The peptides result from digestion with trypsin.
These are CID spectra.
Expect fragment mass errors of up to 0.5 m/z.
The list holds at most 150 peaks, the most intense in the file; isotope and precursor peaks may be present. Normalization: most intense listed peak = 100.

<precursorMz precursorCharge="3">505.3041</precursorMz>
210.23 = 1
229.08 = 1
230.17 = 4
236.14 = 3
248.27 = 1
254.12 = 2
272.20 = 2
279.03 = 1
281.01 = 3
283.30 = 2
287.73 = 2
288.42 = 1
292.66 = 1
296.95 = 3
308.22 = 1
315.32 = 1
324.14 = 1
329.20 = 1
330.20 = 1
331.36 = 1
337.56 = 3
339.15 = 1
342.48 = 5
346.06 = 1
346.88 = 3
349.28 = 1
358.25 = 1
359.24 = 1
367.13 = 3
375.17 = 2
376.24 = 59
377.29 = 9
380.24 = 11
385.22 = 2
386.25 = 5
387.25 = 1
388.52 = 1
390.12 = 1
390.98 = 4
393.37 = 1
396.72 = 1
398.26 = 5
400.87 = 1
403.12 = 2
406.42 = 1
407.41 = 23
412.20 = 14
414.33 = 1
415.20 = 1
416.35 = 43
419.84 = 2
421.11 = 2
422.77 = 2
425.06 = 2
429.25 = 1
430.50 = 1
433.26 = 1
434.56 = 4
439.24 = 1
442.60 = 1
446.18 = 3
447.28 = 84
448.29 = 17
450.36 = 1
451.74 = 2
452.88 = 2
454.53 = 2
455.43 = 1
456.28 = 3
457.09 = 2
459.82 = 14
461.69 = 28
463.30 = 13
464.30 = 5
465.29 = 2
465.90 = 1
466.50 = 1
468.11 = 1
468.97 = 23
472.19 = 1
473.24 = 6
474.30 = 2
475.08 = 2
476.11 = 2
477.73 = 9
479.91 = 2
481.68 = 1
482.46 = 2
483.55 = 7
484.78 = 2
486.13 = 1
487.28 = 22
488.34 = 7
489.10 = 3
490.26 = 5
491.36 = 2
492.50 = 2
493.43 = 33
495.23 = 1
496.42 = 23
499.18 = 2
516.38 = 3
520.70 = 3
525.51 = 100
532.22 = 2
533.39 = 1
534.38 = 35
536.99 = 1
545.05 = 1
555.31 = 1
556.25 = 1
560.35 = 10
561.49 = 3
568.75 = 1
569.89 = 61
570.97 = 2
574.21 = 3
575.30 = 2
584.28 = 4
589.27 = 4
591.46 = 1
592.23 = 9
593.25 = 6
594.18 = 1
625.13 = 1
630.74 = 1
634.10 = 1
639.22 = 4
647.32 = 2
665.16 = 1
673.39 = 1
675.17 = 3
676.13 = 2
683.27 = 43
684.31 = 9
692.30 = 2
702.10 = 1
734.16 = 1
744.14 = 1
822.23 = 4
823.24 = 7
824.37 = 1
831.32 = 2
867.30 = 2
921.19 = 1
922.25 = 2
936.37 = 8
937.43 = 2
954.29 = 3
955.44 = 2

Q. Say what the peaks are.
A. 376.24 = y1, 377.29 = y1 M+1, 407.41 = y6-H2O++, 416.35 = y6++, 447.28 = y2, 448.29 = y2 M+1, 468.97 = b7-H2O++, 477.73 = b7++, 525.51 = b8-H2O++, 534.38 = b8++, 560.35 = y3, 561.49 = y3 M+1, 569.89 = b9++, 584.28 = b3, 683.27 = b4, 684.31 = b4 M+1

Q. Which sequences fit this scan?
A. [TMT6plex]-QPEVPSSLAK[TMT6plex] - 99%

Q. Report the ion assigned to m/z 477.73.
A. Ion: b7++. m/z: 477.73. Corresponds to the first 7 residues (QPEVPSS), charge 2+.

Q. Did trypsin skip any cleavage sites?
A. No missed sites.

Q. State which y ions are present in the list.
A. y1, y2, y3 and y6.